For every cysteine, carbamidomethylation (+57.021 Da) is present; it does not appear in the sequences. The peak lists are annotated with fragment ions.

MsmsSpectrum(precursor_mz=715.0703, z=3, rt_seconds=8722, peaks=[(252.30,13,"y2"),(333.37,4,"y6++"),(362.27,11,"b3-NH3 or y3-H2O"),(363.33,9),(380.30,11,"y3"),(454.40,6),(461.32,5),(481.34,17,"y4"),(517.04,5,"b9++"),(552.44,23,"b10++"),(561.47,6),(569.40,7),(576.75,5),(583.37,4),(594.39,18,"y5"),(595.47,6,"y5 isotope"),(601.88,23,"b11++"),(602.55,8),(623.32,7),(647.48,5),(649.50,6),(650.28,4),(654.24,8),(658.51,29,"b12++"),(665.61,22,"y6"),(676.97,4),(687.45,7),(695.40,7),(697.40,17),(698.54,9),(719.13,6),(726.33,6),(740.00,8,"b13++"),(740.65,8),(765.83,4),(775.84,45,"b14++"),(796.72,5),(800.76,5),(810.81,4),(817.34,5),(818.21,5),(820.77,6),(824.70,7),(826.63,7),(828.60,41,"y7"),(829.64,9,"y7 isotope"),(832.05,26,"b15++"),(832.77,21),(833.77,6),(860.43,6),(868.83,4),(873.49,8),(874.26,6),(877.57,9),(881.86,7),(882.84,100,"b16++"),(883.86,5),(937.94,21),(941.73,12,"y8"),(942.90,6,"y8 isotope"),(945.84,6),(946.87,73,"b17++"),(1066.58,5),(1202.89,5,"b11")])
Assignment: K(+8.01)LEPQDIAEAVLYALTQPK(+8.01) (99%)
Modified residues: a heavy SILAC label on K1 and a heavy SILAC label on K19; Chemical formula: C85[13C]12H159N19[15N]4O30; Precursor mass error: -0.8 ppm; Matched intensity: 63%; Species: Staphylococcus aureus; Measured neutral mass: 2142.189 Da; Order not shown by the fragments: K1-E9, P18-K19

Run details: In terms of species, the sample is from Staphylococcus aureus subsp. aureus str. Newman. Digestion was done with trypsin. Fragmentation used: CID. Fragment tolerance: 0.5 m/z.